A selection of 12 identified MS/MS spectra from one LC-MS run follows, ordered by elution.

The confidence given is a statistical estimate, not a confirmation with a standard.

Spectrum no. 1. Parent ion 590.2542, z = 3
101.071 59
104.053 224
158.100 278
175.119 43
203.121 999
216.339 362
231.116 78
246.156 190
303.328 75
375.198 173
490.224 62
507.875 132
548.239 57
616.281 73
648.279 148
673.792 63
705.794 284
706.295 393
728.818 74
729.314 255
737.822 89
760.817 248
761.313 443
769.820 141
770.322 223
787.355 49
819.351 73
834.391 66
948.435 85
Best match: MVQDAEM(+15.99)NKSEDEAR [0.99]
Share of listed intensity explained: 78%
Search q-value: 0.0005
Order not shown by the fragments: A5-E6, S10-E11
Annotated peaks: 101.07: immonium Q; 104.05: immonium M; 175.12: y1; 203.12: a2; 231.12: b2; 246.16: y2; 375.20: y3; 490.22: y4; 548.24: y9^2+; 616.28: y11-64^2+; 648.28: y11^2+; 673.79: y12-64^2+; 705.79: y12^2+; 706.30: y6; 737.82: y13-64^2+; 760.82: y13-18^2+; 761.31: y13-17^2+; 769.82: y13^2+; 770.32: y13^2+ isotope; 787.36: y14-64^2+; 819.35: y14^2+; 834.39: y7; 948.44: y8

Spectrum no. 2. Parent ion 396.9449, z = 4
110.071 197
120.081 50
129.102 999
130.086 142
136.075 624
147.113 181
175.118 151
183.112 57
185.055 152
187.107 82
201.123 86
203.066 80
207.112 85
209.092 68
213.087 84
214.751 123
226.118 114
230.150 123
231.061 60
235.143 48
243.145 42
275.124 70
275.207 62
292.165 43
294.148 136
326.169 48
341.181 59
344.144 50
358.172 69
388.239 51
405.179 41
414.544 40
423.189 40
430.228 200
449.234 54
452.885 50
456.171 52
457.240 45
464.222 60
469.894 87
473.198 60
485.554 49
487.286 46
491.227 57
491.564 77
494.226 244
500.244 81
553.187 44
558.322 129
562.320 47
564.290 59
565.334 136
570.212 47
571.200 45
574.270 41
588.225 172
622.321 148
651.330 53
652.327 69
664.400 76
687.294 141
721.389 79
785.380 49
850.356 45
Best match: IDDNKDVYKAEM(+15.99)K [0.99]
Share of listed intensity explained: 56%
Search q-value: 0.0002
Order not shown by the fragments: D6-V7
Annotated peaks: 129.10: y1-18; 130.09: y1-17; 136.08: immonium Y; 147.11: y1; 201.12: a2; 230.15: y2-64; 294.15: y2; 344.14: b3; 358.17: internal-DNK; 405.18: y3-18; 414.54: y10^3+; 423.19: y3; 430.23: y4-64; 452.89: y11^3+; 457.24: internal-NKDV; 473.20: internal-DDNK; 491.23: y12^3+; 491.56: y12^3+ isotope; 494.23: y4; 500.24: y8^2+; 558.32: y5-64; 564.29: y9^2+; 622.32: y5; 721.39: y6-64; 785.38: y6

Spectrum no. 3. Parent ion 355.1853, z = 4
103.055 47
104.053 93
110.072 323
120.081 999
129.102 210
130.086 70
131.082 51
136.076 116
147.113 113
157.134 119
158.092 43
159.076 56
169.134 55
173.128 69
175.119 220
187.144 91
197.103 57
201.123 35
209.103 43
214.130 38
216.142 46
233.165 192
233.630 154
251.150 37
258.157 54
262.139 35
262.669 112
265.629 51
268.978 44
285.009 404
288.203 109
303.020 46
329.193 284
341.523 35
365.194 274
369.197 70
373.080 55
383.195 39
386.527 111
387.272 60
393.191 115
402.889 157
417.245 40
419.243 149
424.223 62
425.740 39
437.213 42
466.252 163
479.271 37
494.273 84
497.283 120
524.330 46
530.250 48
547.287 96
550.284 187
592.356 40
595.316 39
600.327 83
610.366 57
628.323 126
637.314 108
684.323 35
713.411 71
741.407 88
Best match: FIGRPVSMHAM(+15.99)R [0.90]
Share of listed intensity explained: 42%
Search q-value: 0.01
Order not shown by the fragments: G3-M8, A10-M11
Annotated peaks: 104.05: immonium M; 110.07: immonium H; 120.08: immonium F; 158.09: y1-17; 175.12: y1; 233.17: a2; 233.63: y4-64^2+; 258.16: y2-64; 265.63: y4^2+; 329.19: y3-64; 386.53: y10^3+; 393.19: y3; 424.22: y11^3+; 466.25: y4-64; 530.25: y4; 684.32: y6-64

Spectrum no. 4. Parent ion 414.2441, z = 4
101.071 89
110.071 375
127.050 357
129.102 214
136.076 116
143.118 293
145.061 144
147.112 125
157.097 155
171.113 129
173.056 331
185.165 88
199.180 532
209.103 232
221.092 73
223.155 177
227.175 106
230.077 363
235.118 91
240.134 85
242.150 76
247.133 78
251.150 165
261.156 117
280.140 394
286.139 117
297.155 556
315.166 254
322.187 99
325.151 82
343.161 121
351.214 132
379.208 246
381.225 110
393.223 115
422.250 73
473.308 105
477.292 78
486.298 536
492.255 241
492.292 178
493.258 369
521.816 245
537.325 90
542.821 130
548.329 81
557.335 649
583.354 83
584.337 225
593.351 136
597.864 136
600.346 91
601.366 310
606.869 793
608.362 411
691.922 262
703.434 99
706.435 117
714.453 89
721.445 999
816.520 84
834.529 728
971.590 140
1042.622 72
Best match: VGDGLVAAHIIARPHK [0.99]
Share of listed intensity explained: 67%
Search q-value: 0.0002
Order not shown by the fragments: V1-G2, G4-L5, P14-H15
Annotated peaks: 110.07: immonium H; 129.10: a2; 143.12: internal-GL-28; 145.06: internal-GD-28; 147.11: y1; 157.10: b2; 171.11: internal-GL; 173.06: internal-GD; 199.18: internal-II-28; 209.10: internal-AH; 223.16: internal-HI-28; 227.18: internal-II; 230.08: internal-GDG; 235.12: internal-PH; 242.15: internal-VAA; 251.15: internal-HI; 280.14: internal-AAH; 286.14: internal-DGL; 322.19: internal-AHI; 343.16: internal-GDGL; 379.21: internal-VAAH; 381.23: y3; 393.22: internal-AAHI; 486.30: y8^2+; 521.82: y9^2+; 537.33: y4; 557.34: y10^2+; 606.87: y11^2+; 608.36: y5; 691.92: y13^2+; 721.45: y6; 834.53: y7; 971.59: y8; 1042.62: y9

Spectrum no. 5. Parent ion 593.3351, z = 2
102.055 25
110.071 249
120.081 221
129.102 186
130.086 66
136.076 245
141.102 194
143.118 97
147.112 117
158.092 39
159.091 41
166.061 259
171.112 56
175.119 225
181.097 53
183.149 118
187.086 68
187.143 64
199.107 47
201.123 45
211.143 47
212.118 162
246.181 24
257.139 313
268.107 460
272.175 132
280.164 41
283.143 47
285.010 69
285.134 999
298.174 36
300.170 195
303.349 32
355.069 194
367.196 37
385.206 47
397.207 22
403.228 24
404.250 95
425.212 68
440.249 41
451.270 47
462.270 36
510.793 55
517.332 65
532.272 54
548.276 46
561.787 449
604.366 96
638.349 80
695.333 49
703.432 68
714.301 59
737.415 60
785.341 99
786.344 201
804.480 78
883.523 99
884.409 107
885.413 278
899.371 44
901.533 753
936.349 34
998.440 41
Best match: FHPTVSLGTVK [0.99]
Share of listed intensity explained: 44%
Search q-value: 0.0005
Order not shown by the fragments: F1-H2, G8-T9
Annotated peaks: 110.07: immonium H; 120.08: immonium F; 129.10: y1-18; 130.09: y1-17; 147.11: y1; 246.18: y2; 257.14: a2; 280.16: internal-PTV-18; 285.13: b2; 298.17: internal-PTV; 385.21: internal-PTVS; 404.25: y4; 451.27: y9^2+; 510.79: y10-18^2+; 517.33: y5; 604.37: y6; 703.43: y7; 804.48: y8; 883.52: y9-18; 901.53: y9

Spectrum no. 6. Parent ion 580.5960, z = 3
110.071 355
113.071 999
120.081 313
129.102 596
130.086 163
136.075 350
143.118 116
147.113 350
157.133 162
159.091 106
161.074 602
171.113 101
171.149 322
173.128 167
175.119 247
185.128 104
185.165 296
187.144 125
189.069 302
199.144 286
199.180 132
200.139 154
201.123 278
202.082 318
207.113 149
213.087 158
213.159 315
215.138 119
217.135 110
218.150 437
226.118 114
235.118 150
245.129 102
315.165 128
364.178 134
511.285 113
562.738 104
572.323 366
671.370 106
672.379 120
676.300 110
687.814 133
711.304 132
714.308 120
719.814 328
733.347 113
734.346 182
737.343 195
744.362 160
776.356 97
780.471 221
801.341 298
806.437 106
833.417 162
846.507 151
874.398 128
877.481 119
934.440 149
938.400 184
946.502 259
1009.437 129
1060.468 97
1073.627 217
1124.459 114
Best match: GMLSNLDAHSSFM(+15.99)DAK [0.99]
Share of listed intensity explained: 44%
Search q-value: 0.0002
Order not shown by the fragments: G1-M2, N5-L6, S11-D14
Annotated peaks: 110.07: immonium H; 120.08: immonium F; 129.10: y1-18; 130.09: y1-17; 147.11: y1; 161.07: a2; 189.07: b2; 200.14: y2-18; 201.12: y2-17; 218.15: y2; 315.17: y3-18; 562.74: y10^2+; 676.30: y12^2+; 687.81: y13-64^2+; 711.30: y13-17^2+; 714.31: y6; 719.81: y13^2+; 737.34: y7-64; 744.36: y14-64^2+; 776.36: y14^2+; 801.34: y7; 874.40: y8-64; 938.40: y8; 1009.44: y9; 1060.47: y10-64; 1124.46: y10

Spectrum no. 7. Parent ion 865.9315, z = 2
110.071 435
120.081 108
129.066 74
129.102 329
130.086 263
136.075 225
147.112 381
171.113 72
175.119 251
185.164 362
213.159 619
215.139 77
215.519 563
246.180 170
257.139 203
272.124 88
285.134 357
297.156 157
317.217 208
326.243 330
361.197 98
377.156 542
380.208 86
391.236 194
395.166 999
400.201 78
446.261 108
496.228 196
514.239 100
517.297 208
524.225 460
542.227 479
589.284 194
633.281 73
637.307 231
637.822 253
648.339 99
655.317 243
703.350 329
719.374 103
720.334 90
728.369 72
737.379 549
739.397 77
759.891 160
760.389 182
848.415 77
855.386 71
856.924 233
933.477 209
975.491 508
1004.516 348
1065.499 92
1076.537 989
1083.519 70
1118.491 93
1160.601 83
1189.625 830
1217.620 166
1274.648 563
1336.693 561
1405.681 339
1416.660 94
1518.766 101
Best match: EQHFITGAQAMAEAVK [0.99]
Share of listed intensity explained: 57%
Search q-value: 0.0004
Order not shown by the fragments: E1-Q2, G7-Q9
Annotated peaks: 110.07: immonium H; 120.08: immonium F; 129.07: internal-GA; 129.10: y1-18; 130.09: y1-17; 147.11: y1; 171.11: internal-AV; 215.14: internal-IT; 246.18: y2; 257.14: internal-HF-28; 272.12: internal-AEA; 285.13: internal-HF; 317.22: y3; 377.16: b3-18; 395.17: b3; 446.26: y4; 517.30: y5; 524.23: b4-18; 637.31: b5-18; 648.34: y6; 655.32: b5; 719.37: y7; 728.37: y14-18^2+; 737.38: y14^2+; 856.92: p-18^2+; 975.49: y10; 1065.50: b10-18; 1076.54: y11; 1083.52: b10; 1189.63: y12; 1336.69: y13

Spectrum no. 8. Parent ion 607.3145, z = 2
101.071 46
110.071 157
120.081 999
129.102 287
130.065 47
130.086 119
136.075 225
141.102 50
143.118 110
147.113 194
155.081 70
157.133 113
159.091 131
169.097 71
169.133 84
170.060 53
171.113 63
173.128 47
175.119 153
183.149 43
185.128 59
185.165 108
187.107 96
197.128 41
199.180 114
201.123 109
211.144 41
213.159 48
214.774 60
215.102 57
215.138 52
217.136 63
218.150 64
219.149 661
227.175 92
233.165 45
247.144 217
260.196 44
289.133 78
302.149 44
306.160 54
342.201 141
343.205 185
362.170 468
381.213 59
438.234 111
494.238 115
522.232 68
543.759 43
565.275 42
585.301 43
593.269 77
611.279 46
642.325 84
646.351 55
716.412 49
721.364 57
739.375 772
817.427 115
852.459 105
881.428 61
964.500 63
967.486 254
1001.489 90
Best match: FVDLPGFGYAK [0.99]
Share of listed intensity explained: 63%
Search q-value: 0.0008
Order not shown by the fragments: F1-V2
Annotated peaks: 120.08: immonium F; 129.10: y1-18; 130.09: y1-17; 136.08: immonium Y; 147.11: y1; 155.08: internal-PG; 183.15: internal-LP-28; 187.11: internal-VD-28; 201.12: y2-17; 211.14: internal-LP; 215.10: internal-VD; 218.15: y2; 219.15: a2; 247.14: b2; 302.15: internal-PGF; 362.17: b3; 381.21: y3; 438.23: y4; 522.23: internal-PGFGY; 585.30: y5; 593.27: internal-PGFGYA; 642.33: y6; 739.38: y7; 852.46: y8; 967.49: y9

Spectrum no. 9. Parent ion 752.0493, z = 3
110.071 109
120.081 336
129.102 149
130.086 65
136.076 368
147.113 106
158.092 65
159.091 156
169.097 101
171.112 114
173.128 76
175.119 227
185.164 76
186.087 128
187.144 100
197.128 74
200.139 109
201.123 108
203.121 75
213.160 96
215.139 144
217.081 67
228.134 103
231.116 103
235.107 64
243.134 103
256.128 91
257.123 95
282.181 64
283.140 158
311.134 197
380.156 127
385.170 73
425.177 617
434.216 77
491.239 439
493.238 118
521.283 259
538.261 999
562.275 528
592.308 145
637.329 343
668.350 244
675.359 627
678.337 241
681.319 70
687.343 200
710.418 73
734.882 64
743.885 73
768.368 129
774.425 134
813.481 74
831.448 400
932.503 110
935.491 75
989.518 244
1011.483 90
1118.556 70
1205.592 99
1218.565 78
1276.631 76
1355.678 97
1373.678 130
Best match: (-17.03)-QGAANIVMLPASDGTGIIAGGAMR [0.99]
Share of listed intensity explained: 60%
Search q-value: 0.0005
Order not shown by the fragments: Q1-A4, D13-I17, G21-M23
Annotated peaks: 158.09: y1-17; 169.10: internal-PA; 171.11: internal-GI; 175.12: y1; 185.16: internal-IV-28; 186.09: internal-AN; 200.14: internal-NI-28; 203.12: internal-VM-28; 213.16: internal-IV; 228.13: internal-NI; 231.12: internal-VM; 256.13: internal-PAS; 257.12: internal-AAN; 282.18: internal-LPA; 283.14: a4; 311.13: b4; 425.18: b5; 434.22: y4; 491.24: y5; 538.26: b6; 562.28: y6; 637.33: b7; 675.36: y7; 678.34: y15-18^2+; 687.34: y15^2+; 734.88: y16-18^2+; 743.89: y16^2+; 768.37: b8; 1118.56: y12; 1205.59: y13; 1276.63: y14; 1355.68: y15-18; 1373.68: y15

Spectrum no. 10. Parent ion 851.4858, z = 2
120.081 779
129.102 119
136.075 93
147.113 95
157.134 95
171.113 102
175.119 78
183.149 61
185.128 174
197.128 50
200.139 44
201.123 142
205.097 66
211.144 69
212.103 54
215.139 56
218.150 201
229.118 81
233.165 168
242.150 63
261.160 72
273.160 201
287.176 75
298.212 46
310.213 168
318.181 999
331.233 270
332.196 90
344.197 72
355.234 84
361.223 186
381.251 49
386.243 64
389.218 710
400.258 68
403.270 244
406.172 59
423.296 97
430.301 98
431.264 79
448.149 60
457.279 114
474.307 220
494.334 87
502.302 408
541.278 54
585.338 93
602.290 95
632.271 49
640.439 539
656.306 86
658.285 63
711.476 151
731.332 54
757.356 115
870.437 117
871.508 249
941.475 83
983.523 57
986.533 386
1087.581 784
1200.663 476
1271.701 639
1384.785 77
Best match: IGFIALTDC(+57.02)APLVIAK [0.99]
Share of listed intensity explained: 81%
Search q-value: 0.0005
Order not shown by the fragments: I1-G2, P11-L12
Annotated peaks: 120.08: immonium F; 129.10: y1-18; 147.11: y1; 157.13: internal-IA-28; 171.11: b2; 183.15: internal-PL-28; 185.13: internal-IA; 197.13: internal-LT-18; 200.14: y2-18; 201.12: y2-17; 205.10: internal-GF; 211.14: internal-PL; 215.14: internal-LT; 218.15: y2; 233.17: internal-FI-28; 261.16: internal-FI; 298.21: internal-IAL; 310.21: internal-PLV; 318.18: b3; 331.23: y3; 332.20: internal-FIA; 381.25: internal-APLV; 389.22: internal-GFIA; 403.27: a4; 423.30: internal-PLVI; 430.30: y4; 431.26: b4; 448.15: internal-TDC(+57.02)A; 474.31: a5; 494.33: internal-PLVIA; 502.30: b5; 640.44: y6; 711.48: y7; 871.51: y8; 986.53: y9; 1087.58: y10; 1200.66: y11; 1271.70: y12; 1384.79: y13

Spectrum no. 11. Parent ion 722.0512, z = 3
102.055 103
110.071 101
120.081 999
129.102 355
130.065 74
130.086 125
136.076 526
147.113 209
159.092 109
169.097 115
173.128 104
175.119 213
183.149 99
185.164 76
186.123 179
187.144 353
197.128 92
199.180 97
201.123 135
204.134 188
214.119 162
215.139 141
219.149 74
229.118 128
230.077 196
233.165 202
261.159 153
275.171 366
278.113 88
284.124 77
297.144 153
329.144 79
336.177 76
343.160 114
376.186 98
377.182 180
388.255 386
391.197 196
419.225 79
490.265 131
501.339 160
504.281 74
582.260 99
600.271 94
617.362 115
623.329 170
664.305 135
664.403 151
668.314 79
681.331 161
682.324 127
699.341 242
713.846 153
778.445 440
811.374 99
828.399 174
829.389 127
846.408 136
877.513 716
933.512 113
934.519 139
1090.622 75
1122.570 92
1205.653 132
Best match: ENKNNVFIDNVVNYIIAGK [0.99]
Share of listed intensity explained: 71%
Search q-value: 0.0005
Order not shown by the fragments: E1-N5, N10-V11
Annotated peaks: 102.06: a1; 120.08: immonium F; 129.10: y1-18; 130.09: y1-17; 136.08: immonium Y; 147.11: y1; 186.12: y2-18; 201.12: internal-ID-28; 204.13: y2; 214.12: internal-NV; 229.12: internal-ID; 230.08: internal-DN; 233.17: internal-FI-28; 261.16: internal-FI; 275.17: y3; 278.11: internal-NY; 329.14: internal-DNV; 343.16: internal-IDN; 376.19: internal-FID; 377.18: internal-VNY; 388.26: y4; 391.20: internal-NYI; 490.27: internal-VNYI; 501.34: y5; 504.28: internal-NYII; 582.26: b5-18; 600.27: b5; 664.40: y6; 681.33: b6-18; 699.34: b6; 778.45: y7; 828.40: b7-18; 829.39: b7-17; 846.41: b7; 877.51: y8; 1090.62: y10; 1205.65: y11

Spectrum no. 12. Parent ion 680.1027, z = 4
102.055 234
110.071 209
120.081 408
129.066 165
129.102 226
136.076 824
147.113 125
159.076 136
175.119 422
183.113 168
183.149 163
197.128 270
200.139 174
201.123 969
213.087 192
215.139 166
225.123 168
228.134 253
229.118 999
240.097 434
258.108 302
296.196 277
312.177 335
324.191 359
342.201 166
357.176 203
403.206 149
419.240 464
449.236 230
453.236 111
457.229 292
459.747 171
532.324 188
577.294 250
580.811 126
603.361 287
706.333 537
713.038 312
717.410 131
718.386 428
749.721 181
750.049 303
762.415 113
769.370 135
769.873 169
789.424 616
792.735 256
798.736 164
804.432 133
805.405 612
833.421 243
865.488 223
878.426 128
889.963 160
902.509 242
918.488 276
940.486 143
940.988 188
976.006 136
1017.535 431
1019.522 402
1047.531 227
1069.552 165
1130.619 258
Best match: (-17.03)-QLVEQVSATLKDFDIEIVEQHHR [0.99]
Share of listed intensity explained: 43%
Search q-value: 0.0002
Order not shown by the fragments: Q1-L2, D12-D14
Annotated peaks: 102.06: immonium E; 110.07: immonium H; 120.08: immonium F; 175.12: y1; 197.13: a2; 225.12: b2; 296.20: a3; 312.18: y2; 324.19: b3; 342.20: internal-LVE; 357.18: internal-VEQ; 403.21: y6^2+; 449.24: y3; 453.24: b4; 459.75: y7^2+; 577.29: y4; 580.81: y9^2+; 706.33: y5; 713.04: y18^3+; 769.37: y12^2+; 769.87: y12^2+ isotope; 798.74: y20^3+; 805.41: y6; 833.42: y13^2+; 889.96: y14^2+; 918.49: y7; 940.49: y15^2+; 940.99: y15^2+ isotope; 976.01: y16^2+; 1019.52: y17^2+; 1047.53: y8

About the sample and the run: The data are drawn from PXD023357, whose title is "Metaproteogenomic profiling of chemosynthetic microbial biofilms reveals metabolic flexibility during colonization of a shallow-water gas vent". Proteins extracted in Laemmli buffer with DTT, sonication, 95 °C, then urea; SDS-PAGE in-gel tryptic digest; label-free nanoLC-MS/MS on C18 with Q Exactive HF, data-dependent top-20 HCD; X!Tandem search against metagenomes. Sample details: organism: microbial mat metagenome (Epsilon- and Gammaproteobacteria); material: filamentous microbial biofilm; setting: shallow-water marine gas vent, about 3 m depth; extract: total protein, Laemmli buffer and urea, in-gel trypsin digest; method: label-free nanoLC-MS/MS, C18, Q Exactive HF, data-dependent acquisition. Enzymatic digestion was performed using trypsin.